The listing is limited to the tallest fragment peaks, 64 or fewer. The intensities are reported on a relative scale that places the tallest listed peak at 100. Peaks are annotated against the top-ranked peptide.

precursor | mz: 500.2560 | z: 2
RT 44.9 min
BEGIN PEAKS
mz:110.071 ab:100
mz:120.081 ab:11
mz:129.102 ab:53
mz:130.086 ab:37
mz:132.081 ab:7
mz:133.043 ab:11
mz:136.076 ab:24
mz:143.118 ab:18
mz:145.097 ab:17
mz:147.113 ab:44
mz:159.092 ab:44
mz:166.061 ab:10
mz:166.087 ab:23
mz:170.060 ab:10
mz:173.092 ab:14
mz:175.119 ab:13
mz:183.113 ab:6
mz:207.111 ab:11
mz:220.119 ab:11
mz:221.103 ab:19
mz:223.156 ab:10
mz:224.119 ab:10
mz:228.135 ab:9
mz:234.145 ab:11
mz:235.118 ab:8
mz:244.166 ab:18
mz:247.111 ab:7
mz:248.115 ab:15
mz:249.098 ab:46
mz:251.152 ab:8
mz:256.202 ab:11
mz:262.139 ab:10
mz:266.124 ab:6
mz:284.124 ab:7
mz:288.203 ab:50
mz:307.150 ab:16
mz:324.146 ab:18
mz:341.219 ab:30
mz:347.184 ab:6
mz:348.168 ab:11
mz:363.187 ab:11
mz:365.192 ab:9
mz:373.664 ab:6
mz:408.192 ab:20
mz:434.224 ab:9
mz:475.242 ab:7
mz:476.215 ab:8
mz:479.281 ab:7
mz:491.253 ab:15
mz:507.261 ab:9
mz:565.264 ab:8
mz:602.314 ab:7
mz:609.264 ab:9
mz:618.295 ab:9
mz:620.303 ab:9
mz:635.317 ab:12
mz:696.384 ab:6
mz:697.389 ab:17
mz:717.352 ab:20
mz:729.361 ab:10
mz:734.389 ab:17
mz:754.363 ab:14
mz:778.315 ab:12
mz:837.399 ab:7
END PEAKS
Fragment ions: 147.11 is y1 | 408.19 is y3 | 507.26 is y4 | 635.32 is y5 | 734.39 is y6 | 266.12 is b2 | 365.19 is b3 | 347.18 is b6++ | 129.10 is y1-H2O | 130.09 is y1-NH3 | 618.30 is y5-NH3 | 717.35 is y6-NH3 | 248.12 is b2-H2O | 249.10 is b2-NH3 | 348.17 is b3-NH3 | 475.24 is b4-H2O | 491.25 is prec-H2O++ | 110.07 is H immonium | 133.04 is C(cam) immonium
Assignment: QHVQVTC[+57.0215]K, 99%
PTMs: carbamidomethylation on C7
Calculated mass: 998.4967 Da
Precursor mass error: +0.7 ppm
Order taken from the database: Q1-H2

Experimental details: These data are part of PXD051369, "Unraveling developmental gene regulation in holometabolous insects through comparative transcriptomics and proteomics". The sample was obtained from Bombyx mori. Experimental condition: material: whole animal; time: egg, freshly laid (white); stage: egg. enzyme=trypsin. These are HCD spectra acquired on Orbitrap Exploris 480.